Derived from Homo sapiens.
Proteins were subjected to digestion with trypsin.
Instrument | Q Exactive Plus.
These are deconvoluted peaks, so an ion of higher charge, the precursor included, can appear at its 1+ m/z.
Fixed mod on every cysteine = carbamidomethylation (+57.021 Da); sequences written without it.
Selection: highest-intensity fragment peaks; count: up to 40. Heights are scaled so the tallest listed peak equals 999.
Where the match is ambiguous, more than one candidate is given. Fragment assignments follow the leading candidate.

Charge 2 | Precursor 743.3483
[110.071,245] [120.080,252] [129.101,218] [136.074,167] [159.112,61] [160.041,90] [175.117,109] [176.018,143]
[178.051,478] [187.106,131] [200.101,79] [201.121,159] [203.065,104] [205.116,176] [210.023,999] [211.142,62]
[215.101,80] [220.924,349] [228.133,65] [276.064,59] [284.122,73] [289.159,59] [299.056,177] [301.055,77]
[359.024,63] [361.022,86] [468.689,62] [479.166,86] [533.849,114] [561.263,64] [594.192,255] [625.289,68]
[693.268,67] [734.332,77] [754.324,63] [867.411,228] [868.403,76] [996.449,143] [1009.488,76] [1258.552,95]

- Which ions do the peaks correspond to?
  - y1, 175.117
- y5, 625.289
- y6, 754.324
- y7, 867.411
- y8, 996.449
- y10, 1258.552
- b3, 228.133
- p-H2O++, 734.332
- Imm-F, 120.080

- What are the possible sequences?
  AGVDFELESFSER
Assignment confidence: confident

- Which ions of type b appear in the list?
  b3.

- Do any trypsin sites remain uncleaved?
  No missed cleavages.